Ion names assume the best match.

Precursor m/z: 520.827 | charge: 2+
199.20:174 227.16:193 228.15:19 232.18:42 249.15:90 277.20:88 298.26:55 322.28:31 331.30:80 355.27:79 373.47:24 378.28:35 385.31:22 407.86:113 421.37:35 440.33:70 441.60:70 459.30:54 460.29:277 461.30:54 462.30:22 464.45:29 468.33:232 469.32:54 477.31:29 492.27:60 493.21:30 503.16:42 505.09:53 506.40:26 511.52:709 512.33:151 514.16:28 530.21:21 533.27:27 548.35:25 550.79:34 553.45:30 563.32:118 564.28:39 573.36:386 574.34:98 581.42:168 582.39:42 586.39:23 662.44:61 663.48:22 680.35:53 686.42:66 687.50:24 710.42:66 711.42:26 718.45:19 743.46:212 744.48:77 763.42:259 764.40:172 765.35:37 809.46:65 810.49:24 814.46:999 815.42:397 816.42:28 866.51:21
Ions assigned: 232.18 is y2 | 331.30 is y3 | 460.29 is y4 | 573.36 is y5 | 686.42 is y6 | 743.46 is y7 | 814.46 is y8 | 407.86 is y8 2+ | 227.16 is b2 | 298.26 is b3 | 355.27 is b4 | 468.33 is b5 | 581.42 is b6 | 710.42 is b7 | 809.46 is b8 | 866.51 is b9 | 563.32 is b6-H2O | 199.20 is a2 | 440.33 is a5 | 553.45 is a6 | 511.52 is precursor-H2O 2+ | 461.30 is y4 isotope | 469.32 is b5 isotope | 564.28 is b6-H2O isotope | 574.34 is y5 isotope | 582.39 is b6 isotope | 687.50 is y6 isotope | 711.42 is b7 isotope | 744.48 is y7 isotope | 810.49 is b8 isotope | 815.42 is y8 isotope
Top candidate: LIAGLLEVGR (confidence 99%)
Molecular formula: C47H85N13O13
Calculated monoisotopic mass: 1039.6390 Da
Matched intensity: 74%
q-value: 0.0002
Protein: glutamate-1-semialdehyde 2,1-aminomutase (KP509_01G045800, A0A8T2VKA4)
Precursor neutral mass: 1039.639 Da
Residues whose order the peaks leave open: none

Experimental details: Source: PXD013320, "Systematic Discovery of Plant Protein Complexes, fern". The material is from Ceratopteris richardii. The sample: run type: fraction series; material: frond extract; extract: native extract, size exclusion chromatography. The protease here was trypsin. The instrument used was Orbitrap Fusion. Fragment m/z values are accurate only to about 0.5.